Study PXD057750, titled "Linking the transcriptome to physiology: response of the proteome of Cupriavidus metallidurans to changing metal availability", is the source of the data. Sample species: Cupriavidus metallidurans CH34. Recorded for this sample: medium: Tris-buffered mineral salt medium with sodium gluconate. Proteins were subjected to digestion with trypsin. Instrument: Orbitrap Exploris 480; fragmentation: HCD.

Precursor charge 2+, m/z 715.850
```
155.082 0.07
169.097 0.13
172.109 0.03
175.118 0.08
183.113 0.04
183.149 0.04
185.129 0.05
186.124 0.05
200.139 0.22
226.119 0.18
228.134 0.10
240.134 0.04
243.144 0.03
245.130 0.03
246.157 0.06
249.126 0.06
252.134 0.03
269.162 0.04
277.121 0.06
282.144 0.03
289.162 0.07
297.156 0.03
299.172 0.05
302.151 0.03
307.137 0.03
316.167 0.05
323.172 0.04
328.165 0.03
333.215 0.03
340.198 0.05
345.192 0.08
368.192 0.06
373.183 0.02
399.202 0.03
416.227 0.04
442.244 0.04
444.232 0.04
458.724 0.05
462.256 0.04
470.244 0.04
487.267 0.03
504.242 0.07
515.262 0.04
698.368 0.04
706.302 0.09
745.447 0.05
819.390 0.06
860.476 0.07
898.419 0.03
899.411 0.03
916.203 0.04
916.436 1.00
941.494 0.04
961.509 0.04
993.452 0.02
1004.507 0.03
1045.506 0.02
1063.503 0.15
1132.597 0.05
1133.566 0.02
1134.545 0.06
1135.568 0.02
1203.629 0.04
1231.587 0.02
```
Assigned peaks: y1 +R at 175.118, y2 +A at 246.157, y4 +EE at 504.242, y6 +SD at 706.302, y7 +I at 819.390, y8 +P at 916.436, y8^2+ at 458.724, y9 +F at 1063.503, y10 +A at 1134.545, y11 +P at 1231.587, b4 at 297.156, b5 +A at 368.192, b6 +F at 515.262, y8-H2O at 898.419, y8-NH3 at 899.411, y9-H2O at 1045.506, a3 at 172.109, a4 at 269.162, a5 at 340.198, a6 at 487.267, internal-GP at 155.082, internal-PA at 169.097, internal-AGP at 226.119, internal-FP at 245.130, internal-PAF at 316.167
Proposed peptide: AAGPAFPISDEEAR, probability 0.99
Modified residues: none
Chemical formula: C62H95N17O22
Monoisotopic mass: 1429.6838 Da
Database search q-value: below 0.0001
Source protein: Aldolase class 2 protein (Rmet_0807, Q1LQ83)
Location: 10-23
Taxon: Cupriavidus metallidurans
Order not fixed by the main ion series: A1-G3, S9-D10